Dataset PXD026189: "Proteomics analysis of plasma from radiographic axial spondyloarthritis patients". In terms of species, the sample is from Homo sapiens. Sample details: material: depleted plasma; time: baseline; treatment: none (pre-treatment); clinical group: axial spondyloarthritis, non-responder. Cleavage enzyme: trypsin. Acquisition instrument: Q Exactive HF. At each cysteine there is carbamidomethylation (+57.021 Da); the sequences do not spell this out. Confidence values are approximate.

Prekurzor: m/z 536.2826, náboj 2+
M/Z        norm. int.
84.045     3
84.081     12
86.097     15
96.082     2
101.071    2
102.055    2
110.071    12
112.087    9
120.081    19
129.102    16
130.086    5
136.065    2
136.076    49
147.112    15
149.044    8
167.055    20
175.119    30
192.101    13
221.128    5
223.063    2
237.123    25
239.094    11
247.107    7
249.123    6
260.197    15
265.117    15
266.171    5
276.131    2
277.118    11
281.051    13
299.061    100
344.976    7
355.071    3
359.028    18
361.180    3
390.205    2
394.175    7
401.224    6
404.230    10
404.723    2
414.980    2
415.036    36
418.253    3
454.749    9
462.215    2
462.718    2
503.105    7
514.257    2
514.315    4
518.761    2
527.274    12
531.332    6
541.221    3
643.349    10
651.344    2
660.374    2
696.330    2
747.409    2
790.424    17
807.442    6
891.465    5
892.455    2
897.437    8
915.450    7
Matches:
1. YTFELSRR - confident
Error: -0.2 ppm
Share of listed intensity explained: 47%
Bond coverage: 6 of 7
Protein: Vitamin D-binding protein (GC, P02774)
Taxon: Homo sapiens
Neutral mass: 1070.551 Da
Residues the ladder does not order: S6-R7
Ions assigned: 84.045 is E-H2O immonium, 86.097 is L/I immonium, 102.055 is E immonium, 112.087 is R-NH3 immonium, 120.081 is F immonium, 136.076 is Y immonium, 175.119 is y1, 221.128 is int(TF-CO), 237.123 is a2, 247.107 is b2-H2O, 249.123 is int(TF), 265.117 is b2, 266.171 is y4++, 277.118 is int(FE), 394.175 is b3-H2O, 401.224 is y3-NH3, 404.230 is y6++, 418.253 is y3, 454.749 is y7++, 514.315 is y4-NH3, 527.274 is prec-H2O++, 531.332 is y4, 541.221 is b4, 643.349 is y5-NH3, 660.374 is y5, 790.424 is y6-NH3, 807.442 is y6, 891.465 is y7-NH3, 897.437 is b7